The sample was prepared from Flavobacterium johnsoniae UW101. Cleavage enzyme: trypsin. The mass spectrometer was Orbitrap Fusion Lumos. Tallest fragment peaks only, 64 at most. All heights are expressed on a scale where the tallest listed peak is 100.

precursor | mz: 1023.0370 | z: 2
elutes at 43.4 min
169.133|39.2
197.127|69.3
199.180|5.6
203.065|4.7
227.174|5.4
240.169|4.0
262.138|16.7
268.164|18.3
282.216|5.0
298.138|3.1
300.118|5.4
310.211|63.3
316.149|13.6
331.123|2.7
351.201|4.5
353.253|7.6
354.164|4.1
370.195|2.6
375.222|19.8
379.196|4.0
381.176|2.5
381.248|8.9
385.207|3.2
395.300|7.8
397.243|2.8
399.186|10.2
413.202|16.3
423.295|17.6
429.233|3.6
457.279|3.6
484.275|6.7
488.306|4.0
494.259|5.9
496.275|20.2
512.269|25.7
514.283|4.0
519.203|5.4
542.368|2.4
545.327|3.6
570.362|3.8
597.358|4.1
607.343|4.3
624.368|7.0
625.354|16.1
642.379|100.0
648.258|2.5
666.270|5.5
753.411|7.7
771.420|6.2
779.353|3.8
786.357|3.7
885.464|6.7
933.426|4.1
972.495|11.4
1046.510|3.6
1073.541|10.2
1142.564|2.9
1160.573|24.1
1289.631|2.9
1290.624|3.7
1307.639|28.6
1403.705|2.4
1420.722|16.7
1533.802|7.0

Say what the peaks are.
y2: 262.138
y3: 375.222
y4: 488.306
y5: 545.327
y6: 642.379
y7: 771.420
y8: 885.464
y9: 972.495
y10: 1073.541
y11: 1160.573
y12: 1307.639
y13: 1420.722
y14: 1533.802
b2: 203.065
b3: 316.149
b4: 413.202
b5: 512.269
b6: 625.354
b13: 1403.705
y6-H2O: 624.368
y7-H2O: 753.411
y11-H2O: 1142.564
y12-H2O: 1289.631
y12-NH3: 1290.624
b3-H2O: 298.138
b5-H2O: 494.259
b6-H2O: 607.343
a4: 385.207
a5: 484.275
a6: 597.358
internal PV-CO: 169.133
internal PV: 197.127
internal II-CO: 199.180
internal II: 227.174
internal PGI: 268.164
internal IPV: 310.211
internal SNE: 331.123
internal PGII: 381.248
internal IPVI: 423.295
internal PGIID: 496.275
internal PVIIF: 570.362

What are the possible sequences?
SDIPVIIFSTSNEPGIIDK [confident, 99%]

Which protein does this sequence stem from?
Response regulator receiver protein (Fjoh_3361, A5FEJ7), residues 105 to 123.

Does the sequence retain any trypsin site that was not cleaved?
Zero missed sites.

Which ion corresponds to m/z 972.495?
It is y9 at m/z 972.495: the last 9 residues (SNEPGIIDK), charge 1+.